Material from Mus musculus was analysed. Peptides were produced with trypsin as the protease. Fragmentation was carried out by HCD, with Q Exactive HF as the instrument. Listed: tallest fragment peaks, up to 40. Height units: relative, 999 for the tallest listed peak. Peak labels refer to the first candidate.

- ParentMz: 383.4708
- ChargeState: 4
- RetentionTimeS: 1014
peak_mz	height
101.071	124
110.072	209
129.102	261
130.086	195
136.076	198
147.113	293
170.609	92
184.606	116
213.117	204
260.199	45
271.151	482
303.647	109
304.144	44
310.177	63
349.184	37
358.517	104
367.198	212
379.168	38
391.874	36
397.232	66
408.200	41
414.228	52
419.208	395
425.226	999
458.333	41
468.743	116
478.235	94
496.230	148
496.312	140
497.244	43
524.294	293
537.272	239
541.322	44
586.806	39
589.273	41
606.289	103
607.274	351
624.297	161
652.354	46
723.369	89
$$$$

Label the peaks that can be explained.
{"y_1 +K": 147.113, "y_2 +L": 260.199, "y_4 +VV": 458.333, "b_7++": 419.208, "b_8++ +V": 468.743, "b_9++ +H": 537.272, "b_9+++": 358.517, "b_10++ +V": 586.806, "y_1-H2O": 129.102, "y_1-NH3": 130.086, "Q immonium": 101.071, "H immonium": 110.072}

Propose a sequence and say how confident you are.
#1 RRHSGQDVHVVLK - very high, 99%

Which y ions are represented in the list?
y1, y2 and y4.

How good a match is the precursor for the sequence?
The calculated value is m/z 383.4707, and the resulting error is +0.1 ppm.